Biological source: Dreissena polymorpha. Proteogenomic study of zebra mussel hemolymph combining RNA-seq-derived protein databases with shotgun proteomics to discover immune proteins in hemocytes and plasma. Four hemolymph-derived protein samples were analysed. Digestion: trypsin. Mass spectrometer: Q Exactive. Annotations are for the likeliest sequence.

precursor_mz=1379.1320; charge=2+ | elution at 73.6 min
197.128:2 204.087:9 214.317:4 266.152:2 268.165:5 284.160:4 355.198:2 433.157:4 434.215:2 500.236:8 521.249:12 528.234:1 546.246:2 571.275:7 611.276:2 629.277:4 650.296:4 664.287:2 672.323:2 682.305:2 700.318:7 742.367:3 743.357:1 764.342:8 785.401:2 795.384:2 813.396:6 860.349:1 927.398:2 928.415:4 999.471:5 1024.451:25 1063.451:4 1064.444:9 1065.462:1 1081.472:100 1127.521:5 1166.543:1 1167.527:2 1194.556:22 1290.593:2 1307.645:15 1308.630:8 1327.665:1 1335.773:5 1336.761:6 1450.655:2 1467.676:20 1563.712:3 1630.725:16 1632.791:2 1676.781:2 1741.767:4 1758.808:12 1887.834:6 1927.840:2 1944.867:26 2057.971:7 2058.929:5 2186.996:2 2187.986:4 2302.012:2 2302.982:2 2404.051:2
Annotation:
434.215: y3 +C(cam)VR
521.249: y4 +S
650.296: y5 +E
764.342: y6 +N
927.398: y7 +Y
1024.451: y8 +P
1081.472: y9 +G
1194.556: y10 +I
1307.645: y11 +L
1467.676: y12 +C(cam)
1630.725: y13 +Y
1758.808: y14 +Q
1887.834: y15 +E
1944.867: y16 +G
2057.971: y17 +L
2186.996: y18 +E
2302.012: y19 +D
268.165: b3 +APV
355.198: b4 +S
571.275: b6 +TD
700.318: b7 +E
813.396: b8 +L
999.471: b10 +GE
1127.521: b11 +Q
1290.593: b12 +Y
1563.712: b14 +C(cam)L
1676.781: b15 +I
1063.451: y9-H2O
1064.444: y9-NH3
1450.655: y12-NH3
1741.767: y14-NH3
1927.840: y16-NH3
682.305: b7-H2O
795.384: b8-H2O
672.323: a7
785.401: a8
197.128: int PV
266.152: int PVS-H2O
284.160: int PVS
433.157: int STDE
500.236: int PVSTD
629.277: int PVSTDE
2187.986: y18 13C
Peptide call: APVSTDELGEQYC(cam)LIGPYNESC(cam)VR
How sure: near certain, 99%
Other contenders: none close
Modifications: carbamidomethylation on C13 and carbamidomethylation on C22; Calculated mass: 2756.2422 Da; Error: +2.6 ppm; Bonds covered: 19 of 23; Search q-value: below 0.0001; Protein: Glycogen [starch] synthase (DPMN_010027, A0A9D4N0R5); Residues: 11-34; Organism: Dreissena polymorpha